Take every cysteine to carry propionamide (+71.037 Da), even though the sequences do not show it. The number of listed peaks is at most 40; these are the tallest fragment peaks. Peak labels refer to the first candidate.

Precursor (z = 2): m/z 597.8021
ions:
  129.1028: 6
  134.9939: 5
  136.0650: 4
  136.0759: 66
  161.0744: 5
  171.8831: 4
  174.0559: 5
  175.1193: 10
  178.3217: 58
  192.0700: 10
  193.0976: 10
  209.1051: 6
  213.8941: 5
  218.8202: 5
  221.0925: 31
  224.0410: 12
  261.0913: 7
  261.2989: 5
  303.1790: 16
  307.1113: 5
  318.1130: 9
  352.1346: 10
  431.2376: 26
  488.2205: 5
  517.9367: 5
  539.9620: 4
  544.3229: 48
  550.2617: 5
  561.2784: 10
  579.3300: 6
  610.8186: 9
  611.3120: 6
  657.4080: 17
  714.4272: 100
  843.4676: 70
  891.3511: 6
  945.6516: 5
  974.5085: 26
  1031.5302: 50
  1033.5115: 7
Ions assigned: 714.4272: y(6), 843.4676: y(7), 136.0759: immonium Y, 1031.5302: y(9), 544.3229: y(4), 221.0925: b(2), 974.5085: y(8), 431.2376: y(3), 657.4080: y(5), 303.1790: y(2), 352.1346: b(3), 193.0976: a(2), 175.1193: y(1), 318.1130: int. GME, 261.0913: int. ME
Interpretation: YGMEGLLQQR (99%)
PTMs: none; Chemical formula: C51H83N15O16S; Bond coverage: 9 of 9; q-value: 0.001; Specificity: one end was not made by the enzyme; Order not fixed by the main ion series: none

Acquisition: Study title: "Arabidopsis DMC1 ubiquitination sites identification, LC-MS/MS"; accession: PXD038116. Digestion enzyme: trypsin. MS/MS acquired on Orbitrap Fusion Lumos.